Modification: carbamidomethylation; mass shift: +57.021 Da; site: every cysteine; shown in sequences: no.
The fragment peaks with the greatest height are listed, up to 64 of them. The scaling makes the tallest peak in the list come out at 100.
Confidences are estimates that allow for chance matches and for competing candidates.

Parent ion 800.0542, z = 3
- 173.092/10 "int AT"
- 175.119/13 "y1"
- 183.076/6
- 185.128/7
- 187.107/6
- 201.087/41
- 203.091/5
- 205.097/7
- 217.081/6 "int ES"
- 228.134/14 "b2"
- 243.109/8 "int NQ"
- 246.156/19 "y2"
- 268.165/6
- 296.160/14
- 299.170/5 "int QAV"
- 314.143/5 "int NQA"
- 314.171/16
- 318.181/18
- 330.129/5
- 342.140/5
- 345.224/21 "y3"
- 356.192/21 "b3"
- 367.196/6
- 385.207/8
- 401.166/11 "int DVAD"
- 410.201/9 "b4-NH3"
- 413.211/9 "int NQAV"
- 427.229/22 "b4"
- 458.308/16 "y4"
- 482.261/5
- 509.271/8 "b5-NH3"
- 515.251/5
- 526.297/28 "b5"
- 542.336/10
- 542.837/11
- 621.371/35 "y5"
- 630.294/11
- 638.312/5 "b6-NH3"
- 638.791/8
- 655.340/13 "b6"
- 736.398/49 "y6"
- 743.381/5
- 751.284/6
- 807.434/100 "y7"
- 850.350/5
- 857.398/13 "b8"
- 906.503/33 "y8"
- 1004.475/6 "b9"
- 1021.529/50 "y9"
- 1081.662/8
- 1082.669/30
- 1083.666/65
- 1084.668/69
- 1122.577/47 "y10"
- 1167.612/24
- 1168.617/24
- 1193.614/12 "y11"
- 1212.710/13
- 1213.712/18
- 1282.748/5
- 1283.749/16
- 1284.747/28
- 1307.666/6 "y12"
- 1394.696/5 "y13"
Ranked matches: {"LNQAVESDFSNATDVADYLVAR": "99%"}
Chemical formula: C103H160N28O38; Calculated mass: 2397.1448 Da; Error: -1.7 ppm; Backbone bonds with an ion: 19 of 21; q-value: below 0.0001; Neutral mass: 2397.141 Da; Order not shown by the fragments: L1-N2, S7-D8

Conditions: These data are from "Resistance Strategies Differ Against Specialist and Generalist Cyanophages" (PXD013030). The sample: organism: Synechococcus; treatment: uninfected. enzyme=trypsin. Fragmentation: HCD; instrument: Q Exactive.